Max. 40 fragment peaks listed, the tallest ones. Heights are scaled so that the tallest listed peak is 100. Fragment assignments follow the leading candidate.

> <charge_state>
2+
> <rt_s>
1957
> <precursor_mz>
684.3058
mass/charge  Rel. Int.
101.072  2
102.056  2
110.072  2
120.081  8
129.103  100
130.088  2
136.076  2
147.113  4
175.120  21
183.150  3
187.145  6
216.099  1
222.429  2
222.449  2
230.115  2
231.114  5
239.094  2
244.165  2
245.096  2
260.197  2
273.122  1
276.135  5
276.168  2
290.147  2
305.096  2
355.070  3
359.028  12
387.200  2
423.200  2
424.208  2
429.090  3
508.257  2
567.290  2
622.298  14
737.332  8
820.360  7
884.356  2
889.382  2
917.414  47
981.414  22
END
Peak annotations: 101.072 imm(Q), 120.081 imm(F), 175.120 y1, 231.114 a2, 273.122 y2-NH3, 290.147 y2, 387.200 b3, 508.257 y4, 622.298 y5, 737.332 y6, 820.360 y7-CH4SO, 884.356 y7, 917.414 y8-CH4SO, 981.414 y8
Assignment: [-17.0265]-QFKPM[+15.9949]DNFADR
Posterior probability: 99%
Modifications: cyclisation to pyroglutamate on the N-terminus and oxidation on M5; Molecular formula: C60H86N16O19S; Monoisotopic mass: 1366.5976 Da; Precursor mass error: -0.4 ppm; Matched intensity: 46%; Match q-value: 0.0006; Source protein: 2-methylcitrate dehydratase (SMACR_01359, A0A8S8ZW27); Residues: 408-418

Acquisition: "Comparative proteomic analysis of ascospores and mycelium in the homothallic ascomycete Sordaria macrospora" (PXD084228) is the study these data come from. In terms of species, the sample is from Sordaria macrospora. Experimental condition: genotype: wild type; medium: SWG medium. Digestion enzyme: trypsin. MS2 spectra: HCD, acquired on Q Exactive HF.